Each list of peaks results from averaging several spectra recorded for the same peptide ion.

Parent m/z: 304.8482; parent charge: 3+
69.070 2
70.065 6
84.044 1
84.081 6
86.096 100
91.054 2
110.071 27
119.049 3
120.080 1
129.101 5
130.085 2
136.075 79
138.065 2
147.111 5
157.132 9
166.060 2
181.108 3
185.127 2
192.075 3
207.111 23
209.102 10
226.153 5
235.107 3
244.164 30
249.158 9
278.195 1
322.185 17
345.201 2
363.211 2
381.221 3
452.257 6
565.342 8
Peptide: LSFIAHPK
Confidence: confident, 99%
Modified residues: none
Elemental formula: C44H69N11O10
Theoretical neutral mass: 911.5229 Da
Stretches of unproven order: L1-F3
Annotated peaks: y1 +K 147.111 | y2 +P 244.164 | y3 +H 381.221 | y4 +A 452.257 | y5 +I 565.342 | y1-H2O 129.101 | y1-NH3 130.085 | y2-H2O 226.153 | y3-H2O 363.211 | int IA-CO 157.132 | int AH-CO 181.108 | int IA 185.127 | int SF-CO 207.111 | int AH 209.102 | int SF 235.107 | int IAH 322.185 | imm P 70.065 | imm K-NH3 84.081 | imm L/I 86.096 | imm H 110.071 | imm F 120.080

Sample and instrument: The sample material stems from Mus musculus. Peptides were fragmented with HCD.